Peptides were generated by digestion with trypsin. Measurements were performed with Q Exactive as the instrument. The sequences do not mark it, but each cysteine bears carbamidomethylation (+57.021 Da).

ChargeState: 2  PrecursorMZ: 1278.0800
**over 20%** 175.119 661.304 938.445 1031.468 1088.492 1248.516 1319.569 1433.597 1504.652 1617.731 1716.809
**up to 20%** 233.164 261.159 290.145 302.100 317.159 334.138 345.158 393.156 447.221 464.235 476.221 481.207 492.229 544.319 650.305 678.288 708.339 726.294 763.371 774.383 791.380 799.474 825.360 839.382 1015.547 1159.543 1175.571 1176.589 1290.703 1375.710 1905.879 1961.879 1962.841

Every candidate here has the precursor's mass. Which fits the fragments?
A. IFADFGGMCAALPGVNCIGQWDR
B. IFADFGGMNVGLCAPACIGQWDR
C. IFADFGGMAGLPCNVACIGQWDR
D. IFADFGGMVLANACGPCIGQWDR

D, namely IFADFGGMVLANACGPCIGQWDR. Matched fragment ions of the b and y series: 11 for A, 11 for B, 11 for C and 19 for D.

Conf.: very strong, 99%
Annotation:
175.119: y1
290.145: y2
476.221: y3
661.304: y5
774.383: y6
1031.468: y8
1088.492: y9
1248.516: y10
1319.569: y11
1433.597: y12
1504.652: y13
1617.731: y14
1716.809: y15
1961.879: y18
261.159: b2
447.221: b4
708.339: b7
839.382: b8
938.445: b9
233.164: a2
334.138: int FAD
345.158: int GGMV
393.156: int FGGM
481.207: int FADF